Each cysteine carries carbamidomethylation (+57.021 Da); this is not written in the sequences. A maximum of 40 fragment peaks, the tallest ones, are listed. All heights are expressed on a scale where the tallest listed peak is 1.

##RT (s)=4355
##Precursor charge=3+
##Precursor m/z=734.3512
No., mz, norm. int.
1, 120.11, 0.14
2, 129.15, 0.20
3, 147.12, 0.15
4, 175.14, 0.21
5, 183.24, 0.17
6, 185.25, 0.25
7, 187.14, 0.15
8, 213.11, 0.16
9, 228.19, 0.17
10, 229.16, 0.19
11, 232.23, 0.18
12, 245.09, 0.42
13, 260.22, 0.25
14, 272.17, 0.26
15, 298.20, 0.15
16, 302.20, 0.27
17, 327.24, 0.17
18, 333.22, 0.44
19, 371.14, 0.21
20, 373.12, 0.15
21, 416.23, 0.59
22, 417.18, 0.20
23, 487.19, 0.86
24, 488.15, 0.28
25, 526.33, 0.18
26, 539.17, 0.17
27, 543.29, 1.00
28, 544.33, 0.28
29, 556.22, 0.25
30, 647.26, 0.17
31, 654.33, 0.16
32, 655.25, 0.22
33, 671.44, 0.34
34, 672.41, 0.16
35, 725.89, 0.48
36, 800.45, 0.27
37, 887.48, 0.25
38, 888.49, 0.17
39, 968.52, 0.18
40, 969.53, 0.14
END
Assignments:
120.11,imm F
175.14,y1
245.09,b2
272.17,y5++
302.20,b3
333.22,y3
416.23,b4
417.18,b4 iso1
487.19,b5
488.15,b5 iso1
526.33,y5-NH3
543.29,y5
544.33,y5 iso1
647.26,b6
671.44,y6
672.41,y6 iso1
800.45,y7
887.48,y8
888.49,y8 iso1
Putative peptide: FD(-h2o)GNACVLLNNNSEQPIGTR (45%) / FD(-h2o)GNACVILNNNSEQPIGTR (45%)
The sequence fits with Ile and with Leu.
Neutral mass: 2200.032 Da

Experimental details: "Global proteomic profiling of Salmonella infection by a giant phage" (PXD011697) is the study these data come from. Protein cleavage by trypsin. Instrument of acquisition: Orbitrap Fusion Lumos. Low-resolution MS/MS; allow 0.5 m/z on fragment masses.